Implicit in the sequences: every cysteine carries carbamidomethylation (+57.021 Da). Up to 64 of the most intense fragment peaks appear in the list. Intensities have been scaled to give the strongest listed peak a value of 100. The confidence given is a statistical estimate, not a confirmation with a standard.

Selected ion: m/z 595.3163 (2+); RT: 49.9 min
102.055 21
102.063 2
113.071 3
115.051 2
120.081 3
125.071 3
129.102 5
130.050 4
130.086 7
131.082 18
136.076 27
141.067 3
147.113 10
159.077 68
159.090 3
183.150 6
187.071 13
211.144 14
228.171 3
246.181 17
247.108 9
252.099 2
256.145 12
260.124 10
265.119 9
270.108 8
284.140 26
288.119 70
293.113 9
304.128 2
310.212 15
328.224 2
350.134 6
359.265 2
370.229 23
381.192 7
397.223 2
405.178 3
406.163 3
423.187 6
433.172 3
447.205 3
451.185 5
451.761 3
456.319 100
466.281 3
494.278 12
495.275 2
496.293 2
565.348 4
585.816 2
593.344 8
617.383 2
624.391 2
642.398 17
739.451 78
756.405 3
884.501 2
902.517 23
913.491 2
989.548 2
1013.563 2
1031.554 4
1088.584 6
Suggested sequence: TGEYPWPIVK
Confidence: near certain
Molecular formula: C58H84N12O15 | Theoretical neutral mass: 1188.6179 Da | Intensity explained: 91% | Bond coverage: 9 of 9 | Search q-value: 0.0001 | Neutral mass: 1188.618 Da
Ions assigned:
147.11,y1
246.18,y2
359.27,y3
456.32,y4
642.40,y5
739.45,y6
370.23,y6++
902.52,y7
451.76,y7++
1031.55,y8
1088.58,y9
159.08,b2
288.12,b3
451.19,b4
129.10,y1-H2O
130.09,y1-NH3
228.17,y2-H2O
141.07,b2-H2O
270.11,b3-H2O
433.17,b4-H2O
131.08,a2
260.12,a3
423.19,a4
183.15,int(PI-CO)
187.07,int(GE)
211.14,int(PI)
256.15,int(PW-CO)
265.12,int(EY-CO)
284.14,int(PW)
293.11,int(EY)
310.21,int(PIV)
350.13,int(GEY)
381.19,int(PWP)
397.22,int(WPI)
447.21,int(YPW)
494.28,int(PWPI)
496.29,int(WPIV)
593.34,int(PWPIV)
102.06,imm E
136.08,imm Y
159.09,imm W

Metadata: The proteins underwent trypsin digestion. Instrument and fragmentation method: Q Exactive, HCD.